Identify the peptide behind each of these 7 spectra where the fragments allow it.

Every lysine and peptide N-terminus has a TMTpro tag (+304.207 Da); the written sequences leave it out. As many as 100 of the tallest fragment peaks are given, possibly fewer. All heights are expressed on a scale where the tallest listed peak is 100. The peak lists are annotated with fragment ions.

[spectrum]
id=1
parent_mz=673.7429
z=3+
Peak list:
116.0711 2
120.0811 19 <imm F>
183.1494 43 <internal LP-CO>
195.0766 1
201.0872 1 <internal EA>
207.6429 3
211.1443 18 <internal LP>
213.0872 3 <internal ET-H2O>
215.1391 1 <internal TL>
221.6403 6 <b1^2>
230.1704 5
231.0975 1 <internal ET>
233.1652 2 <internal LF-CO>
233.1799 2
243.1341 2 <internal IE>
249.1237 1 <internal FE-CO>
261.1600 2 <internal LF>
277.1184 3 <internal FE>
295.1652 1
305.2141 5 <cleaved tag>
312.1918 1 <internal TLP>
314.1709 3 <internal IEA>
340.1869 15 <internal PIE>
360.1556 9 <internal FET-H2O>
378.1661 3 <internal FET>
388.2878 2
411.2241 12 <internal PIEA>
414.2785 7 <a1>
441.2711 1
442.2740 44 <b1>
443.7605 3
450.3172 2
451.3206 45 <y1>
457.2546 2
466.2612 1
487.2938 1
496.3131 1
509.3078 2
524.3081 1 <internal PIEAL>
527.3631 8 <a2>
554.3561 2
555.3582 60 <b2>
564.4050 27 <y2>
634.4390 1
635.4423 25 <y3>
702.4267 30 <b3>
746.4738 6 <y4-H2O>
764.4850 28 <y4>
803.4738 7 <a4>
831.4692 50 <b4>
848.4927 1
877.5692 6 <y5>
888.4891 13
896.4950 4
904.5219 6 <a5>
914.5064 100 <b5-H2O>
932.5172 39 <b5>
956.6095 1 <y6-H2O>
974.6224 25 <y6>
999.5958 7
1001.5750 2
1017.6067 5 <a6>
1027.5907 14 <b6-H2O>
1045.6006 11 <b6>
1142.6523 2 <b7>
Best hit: HLFETLPIEALK (very high, 99%)
Precursor mass error: +0.4 ppm; Bond coverage: 11 of 11; Organism: Homo sapiens; Residues whose order the peaks leave open: none

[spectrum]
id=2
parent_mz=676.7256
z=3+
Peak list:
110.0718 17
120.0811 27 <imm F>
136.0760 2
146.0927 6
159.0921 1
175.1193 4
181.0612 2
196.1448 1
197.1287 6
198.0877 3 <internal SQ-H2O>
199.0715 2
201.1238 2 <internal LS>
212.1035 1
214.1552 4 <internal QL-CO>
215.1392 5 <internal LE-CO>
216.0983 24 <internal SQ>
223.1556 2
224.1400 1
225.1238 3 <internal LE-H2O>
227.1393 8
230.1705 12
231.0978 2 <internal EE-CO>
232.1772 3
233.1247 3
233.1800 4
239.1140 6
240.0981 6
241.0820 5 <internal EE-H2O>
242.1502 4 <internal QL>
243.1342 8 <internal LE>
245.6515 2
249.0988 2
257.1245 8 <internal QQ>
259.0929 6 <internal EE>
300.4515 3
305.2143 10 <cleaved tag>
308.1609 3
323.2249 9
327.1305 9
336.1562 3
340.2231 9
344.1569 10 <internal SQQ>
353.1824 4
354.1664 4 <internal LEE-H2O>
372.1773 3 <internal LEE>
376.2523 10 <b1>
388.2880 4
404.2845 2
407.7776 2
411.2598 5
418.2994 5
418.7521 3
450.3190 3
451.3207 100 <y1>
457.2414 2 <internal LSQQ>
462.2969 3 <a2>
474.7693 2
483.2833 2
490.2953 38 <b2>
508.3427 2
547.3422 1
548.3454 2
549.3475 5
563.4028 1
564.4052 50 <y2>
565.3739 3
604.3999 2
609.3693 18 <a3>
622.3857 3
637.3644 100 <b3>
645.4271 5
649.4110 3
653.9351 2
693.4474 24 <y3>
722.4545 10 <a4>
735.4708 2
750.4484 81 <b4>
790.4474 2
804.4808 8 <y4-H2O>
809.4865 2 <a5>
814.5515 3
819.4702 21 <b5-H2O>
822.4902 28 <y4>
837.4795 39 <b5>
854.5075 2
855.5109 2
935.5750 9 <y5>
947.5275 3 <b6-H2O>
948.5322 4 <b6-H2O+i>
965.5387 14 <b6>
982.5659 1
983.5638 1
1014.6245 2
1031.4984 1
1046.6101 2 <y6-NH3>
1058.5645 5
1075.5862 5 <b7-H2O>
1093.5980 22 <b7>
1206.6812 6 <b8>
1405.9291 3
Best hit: ANFLSQQLEEIK (very high, 99%)
Precursor mass error: +0.1 ppm; Bond coverage: 11 of 11; Organism: Homo sapiens; Residues whose order the peaks leave open: none

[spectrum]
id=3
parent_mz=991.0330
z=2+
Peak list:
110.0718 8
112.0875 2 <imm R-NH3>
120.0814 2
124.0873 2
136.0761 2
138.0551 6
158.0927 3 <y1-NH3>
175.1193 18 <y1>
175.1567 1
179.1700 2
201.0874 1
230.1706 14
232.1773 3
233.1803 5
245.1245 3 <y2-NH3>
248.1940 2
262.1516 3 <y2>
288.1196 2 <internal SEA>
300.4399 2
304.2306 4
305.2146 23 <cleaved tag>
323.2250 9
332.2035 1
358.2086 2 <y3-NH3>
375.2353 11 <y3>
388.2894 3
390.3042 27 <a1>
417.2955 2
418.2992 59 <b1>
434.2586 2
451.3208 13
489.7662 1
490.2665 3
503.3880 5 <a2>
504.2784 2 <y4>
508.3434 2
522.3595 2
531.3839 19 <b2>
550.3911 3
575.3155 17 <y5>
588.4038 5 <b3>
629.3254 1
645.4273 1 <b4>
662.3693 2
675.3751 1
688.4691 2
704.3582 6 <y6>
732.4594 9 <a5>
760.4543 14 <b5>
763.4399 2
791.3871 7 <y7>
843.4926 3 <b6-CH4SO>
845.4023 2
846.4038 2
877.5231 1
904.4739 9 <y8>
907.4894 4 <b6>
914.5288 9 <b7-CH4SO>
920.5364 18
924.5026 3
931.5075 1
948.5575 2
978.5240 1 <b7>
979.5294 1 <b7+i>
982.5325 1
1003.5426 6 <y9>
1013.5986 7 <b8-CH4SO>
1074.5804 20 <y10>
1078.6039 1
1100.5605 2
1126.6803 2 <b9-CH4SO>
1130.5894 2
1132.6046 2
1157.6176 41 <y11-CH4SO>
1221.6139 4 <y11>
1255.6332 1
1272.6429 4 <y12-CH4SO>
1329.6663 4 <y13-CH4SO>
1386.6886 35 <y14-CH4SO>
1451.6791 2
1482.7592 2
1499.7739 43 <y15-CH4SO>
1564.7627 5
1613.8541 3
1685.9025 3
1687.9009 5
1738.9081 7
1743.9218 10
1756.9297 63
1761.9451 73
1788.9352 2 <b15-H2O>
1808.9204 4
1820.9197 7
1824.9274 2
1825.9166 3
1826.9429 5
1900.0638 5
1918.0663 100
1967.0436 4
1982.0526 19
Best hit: IIGGDM(+15.99)AVLSEAELSR (very high, 99%)
Precursor mass error: -0.4 ppm; Bond coverage: 15 of 15; Organism: Homo sapiens; Residues whose order the peaks leave open: none

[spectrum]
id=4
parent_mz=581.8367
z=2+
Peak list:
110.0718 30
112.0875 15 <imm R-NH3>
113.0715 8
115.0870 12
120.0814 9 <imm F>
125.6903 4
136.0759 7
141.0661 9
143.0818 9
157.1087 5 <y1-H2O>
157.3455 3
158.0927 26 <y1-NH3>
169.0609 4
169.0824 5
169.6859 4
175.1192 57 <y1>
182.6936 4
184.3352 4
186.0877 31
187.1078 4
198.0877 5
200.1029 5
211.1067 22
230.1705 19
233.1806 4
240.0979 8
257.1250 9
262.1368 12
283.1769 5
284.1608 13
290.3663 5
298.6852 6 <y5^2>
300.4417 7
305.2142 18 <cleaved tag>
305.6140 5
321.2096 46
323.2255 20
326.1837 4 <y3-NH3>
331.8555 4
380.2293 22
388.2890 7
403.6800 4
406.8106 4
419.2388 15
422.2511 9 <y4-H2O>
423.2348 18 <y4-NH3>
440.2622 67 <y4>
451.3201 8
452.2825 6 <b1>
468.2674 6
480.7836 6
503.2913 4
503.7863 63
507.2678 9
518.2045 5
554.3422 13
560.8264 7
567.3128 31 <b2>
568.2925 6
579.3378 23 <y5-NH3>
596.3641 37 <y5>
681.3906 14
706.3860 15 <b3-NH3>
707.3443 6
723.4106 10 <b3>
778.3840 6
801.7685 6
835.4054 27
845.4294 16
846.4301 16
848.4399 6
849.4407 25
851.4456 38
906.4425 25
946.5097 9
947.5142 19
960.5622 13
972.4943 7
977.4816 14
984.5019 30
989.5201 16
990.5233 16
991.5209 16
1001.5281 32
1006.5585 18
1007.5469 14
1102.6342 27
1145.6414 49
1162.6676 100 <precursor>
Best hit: FDRPPAR (moderate, 75%)

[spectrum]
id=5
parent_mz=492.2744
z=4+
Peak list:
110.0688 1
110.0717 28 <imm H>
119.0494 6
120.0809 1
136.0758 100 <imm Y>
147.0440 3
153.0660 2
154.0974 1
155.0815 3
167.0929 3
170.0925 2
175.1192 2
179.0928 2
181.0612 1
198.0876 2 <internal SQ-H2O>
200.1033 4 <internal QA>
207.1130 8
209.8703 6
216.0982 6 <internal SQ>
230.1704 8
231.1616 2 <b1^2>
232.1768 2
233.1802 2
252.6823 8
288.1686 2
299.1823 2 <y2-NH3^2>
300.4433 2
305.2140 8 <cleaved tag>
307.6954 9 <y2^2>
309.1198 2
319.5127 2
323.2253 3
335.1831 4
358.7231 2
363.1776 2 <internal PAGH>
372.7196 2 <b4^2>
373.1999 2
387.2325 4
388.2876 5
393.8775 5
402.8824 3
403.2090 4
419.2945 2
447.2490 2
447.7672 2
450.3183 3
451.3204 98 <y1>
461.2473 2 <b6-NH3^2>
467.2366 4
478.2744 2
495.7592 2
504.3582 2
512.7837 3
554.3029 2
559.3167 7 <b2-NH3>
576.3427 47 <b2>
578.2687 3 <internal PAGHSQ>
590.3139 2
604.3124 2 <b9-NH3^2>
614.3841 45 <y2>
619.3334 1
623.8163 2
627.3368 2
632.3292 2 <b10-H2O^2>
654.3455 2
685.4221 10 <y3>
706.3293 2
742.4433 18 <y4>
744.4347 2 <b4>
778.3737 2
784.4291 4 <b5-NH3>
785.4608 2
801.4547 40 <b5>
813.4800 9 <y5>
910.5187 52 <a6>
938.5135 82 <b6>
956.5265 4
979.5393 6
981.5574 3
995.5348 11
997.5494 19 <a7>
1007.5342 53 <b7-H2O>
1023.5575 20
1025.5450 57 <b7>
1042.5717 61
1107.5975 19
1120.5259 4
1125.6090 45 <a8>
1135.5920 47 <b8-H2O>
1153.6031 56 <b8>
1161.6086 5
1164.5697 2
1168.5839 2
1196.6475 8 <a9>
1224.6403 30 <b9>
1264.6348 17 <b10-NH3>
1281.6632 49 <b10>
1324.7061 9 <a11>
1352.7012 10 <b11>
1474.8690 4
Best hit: RDPAGHSQAGAYK (very high, 99%)
Precursor mass error: +0.4 ppm; Bond coverage: 11 of 12; Residues whose order the peaks leave open: P3-A4

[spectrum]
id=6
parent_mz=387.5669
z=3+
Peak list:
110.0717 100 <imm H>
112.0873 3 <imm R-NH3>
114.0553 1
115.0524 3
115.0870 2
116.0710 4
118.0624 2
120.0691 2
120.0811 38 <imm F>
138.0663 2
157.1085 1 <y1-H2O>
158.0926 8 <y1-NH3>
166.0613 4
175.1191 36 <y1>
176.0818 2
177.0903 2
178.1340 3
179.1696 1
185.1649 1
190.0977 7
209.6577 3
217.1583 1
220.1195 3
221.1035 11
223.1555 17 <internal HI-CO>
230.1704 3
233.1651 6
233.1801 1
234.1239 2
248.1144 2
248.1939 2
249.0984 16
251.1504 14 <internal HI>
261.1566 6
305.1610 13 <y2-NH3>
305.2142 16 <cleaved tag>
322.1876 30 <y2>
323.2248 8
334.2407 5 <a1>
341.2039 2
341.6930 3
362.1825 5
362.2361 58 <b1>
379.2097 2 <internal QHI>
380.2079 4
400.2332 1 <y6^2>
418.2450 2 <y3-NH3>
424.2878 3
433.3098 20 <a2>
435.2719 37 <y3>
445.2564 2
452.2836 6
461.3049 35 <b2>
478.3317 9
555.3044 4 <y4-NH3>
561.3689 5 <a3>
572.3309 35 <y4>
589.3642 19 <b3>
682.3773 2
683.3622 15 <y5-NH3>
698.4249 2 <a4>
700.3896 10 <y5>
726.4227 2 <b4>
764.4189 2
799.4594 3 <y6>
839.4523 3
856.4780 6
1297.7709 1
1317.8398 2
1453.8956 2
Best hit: GVQHIFR (very high, 98%)
Precursor mass error: +0.2 ppm; Bond coverage: 6 of 6; Organism: Homo sapiens; Residues whose order the peaks leave open: none

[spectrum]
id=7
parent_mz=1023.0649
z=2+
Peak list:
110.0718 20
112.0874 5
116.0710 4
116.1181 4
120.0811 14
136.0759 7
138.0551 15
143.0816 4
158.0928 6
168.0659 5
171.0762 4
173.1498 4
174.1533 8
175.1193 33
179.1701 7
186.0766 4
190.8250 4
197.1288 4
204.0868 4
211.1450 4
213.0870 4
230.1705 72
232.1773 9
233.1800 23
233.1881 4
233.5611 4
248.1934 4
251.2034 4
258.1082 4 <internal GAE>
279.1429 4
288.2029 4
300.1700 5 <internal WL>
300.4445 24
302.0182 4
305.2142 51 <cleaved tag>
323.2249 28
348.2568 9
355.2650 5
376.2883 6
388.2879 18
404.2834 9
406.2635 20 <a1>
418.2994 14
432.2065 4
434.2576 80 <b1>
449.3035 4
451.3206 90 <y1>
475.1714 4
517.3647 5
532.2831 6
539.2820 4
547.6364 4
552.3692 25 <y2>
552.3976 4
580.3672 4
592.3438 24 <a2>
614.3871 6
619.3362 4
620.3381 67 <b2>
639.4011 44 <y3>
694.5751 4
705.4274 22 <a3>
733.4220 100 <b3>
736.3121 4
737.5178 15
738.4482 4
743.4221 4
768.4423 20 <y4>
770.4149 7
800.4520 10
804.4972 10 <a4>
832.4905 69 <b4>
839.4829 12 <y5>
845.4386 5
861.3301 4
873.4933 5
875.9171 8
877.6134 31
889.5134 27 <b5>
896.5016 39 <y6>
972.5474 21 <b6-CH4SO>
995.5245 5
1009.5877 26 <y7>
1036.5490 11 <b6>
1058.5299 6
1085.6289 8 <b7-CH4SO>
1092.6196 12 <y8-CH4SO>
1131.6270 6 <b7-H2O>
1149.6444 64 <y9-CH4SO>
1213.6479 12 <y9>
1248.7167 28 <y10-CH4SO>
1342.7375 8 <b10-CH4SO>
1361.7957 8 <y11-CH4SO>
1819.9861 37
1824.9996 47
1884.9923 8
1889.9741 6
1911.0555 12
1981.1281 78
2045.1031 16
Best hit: EWLVGM(+15.99)LGAESTK (very high, 99%)
Precursor mass error: -0.4 ppm; Bond coverage: 12 of 12; Organism: Homo sapiens; Residues whose order the peaks leave open: none

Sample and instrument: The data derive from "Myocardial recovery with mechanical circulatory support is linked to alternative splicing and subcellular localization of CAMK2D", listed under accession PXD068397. This one is from Homo sapiens. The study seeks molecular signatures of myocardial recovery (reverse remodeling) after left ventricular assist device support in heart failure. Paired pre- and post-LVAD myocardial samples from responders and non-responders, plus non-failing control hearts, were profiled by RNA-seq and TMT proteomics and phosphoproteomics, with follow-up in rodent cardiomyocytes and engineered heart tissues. Digestion enzyme: trypsin. Data acquired on Q Exactive HF-X. Charge deconvolution was applied to those fragments whose charge was readable.